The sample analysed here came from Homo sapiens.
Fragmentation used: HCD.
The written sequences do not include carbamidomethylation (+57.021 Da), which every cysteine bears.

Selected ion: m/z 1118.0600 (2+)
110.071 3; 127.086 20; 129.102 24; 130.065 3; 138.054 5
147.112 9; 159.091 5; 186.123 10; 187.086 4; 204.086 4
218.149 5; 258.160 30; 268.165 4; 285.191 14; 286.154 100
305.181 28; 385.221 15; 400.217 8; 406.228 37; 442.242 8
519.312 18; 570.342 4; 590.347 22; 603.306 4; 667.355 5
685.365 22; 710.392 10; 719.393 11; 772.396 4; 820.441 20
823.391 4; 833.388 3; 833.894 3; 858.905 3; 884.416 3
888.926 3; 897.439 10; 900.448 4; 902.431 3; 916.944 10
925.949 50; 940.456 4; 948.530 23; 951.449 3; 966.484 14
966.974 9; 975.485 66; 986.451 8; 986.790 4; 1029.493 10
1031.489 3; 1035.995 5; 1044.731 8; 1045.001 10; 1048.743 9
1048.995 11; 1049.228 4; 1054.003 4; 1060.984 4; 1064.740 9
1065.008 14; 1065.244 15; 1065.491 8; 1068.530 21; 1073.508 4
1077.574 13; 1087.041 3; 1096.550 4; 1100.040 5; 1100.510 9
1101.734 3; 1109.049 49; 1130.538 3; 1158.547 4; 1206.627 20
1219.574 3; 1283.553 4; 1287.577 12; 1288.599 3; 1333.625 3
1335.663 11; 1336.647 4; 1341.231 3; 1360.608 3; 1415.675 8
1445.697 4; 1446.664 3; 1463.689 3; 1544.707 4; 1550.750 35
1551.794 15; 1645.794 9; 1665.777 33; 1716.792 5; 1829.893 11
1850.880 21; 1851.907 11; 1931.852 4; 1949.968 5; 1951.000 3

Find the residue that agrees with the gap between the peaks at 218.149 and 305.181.
Spacing 87.032 -> serine (S), residue mass 87.032.

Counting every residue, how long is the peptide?
The peptide has 20 residues.

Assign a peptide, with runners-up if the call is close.
VWVGKDSQEEEKTEALTSAK
Match confidence: 99%

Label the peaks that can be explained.
b2 (286.15), y18^2+ (975.49), y17^2+ (925.95), prec-H2O^2+ (1109.05), y4 (406.23), y14 (1550.75), y15 (1665.78), a2 (258.16), y3 (305.18), y1-H2O (129.10), y9 (948.53), y6 (590.35), b6 (685.37), y19^2+ (1068.53), y17 (1850.88), y11 (1206.63), y8 (820.44), y5 (519.31), b3 (385.22), int VGK (285.19), y18-H2O^2+ (966.48), y10 (1077.57), b11 (1287.58), y12 (1335.66), y7 (719.39), b16 (1829.89), y16^2+ (897.44), int GK (186.12), b9 (1029.49), y17-H2O^2+ (916.94), b19^2+ (1045.00), y1 (147.11), y18-NH3^2+ (966.97), b4 (442.24), b12 (1415.68), int VGKD (400.22), b19-H2O^2+ (1036.00), y18 (1949.97), b6-H2O (667.36), b15 (1716.79), y2 (218.15), imm W (159.09), b14^2+ (823.39), b10 (1158.55), b8 (900.45), b7 (772.40), b5 (570.34), y13-H2O (1445.70), y16-NH3^2+ (888.93), y15^2+ isotope (833.89), b15^2+ (858.91), a10 (1130.54), y15^2+ (833.39)

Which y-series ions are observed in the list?
y1, y2, y3, y4, y5, y6, y7, y8, y9, y10, y11, y12, y14, y15, y16, y17, y18 and y19.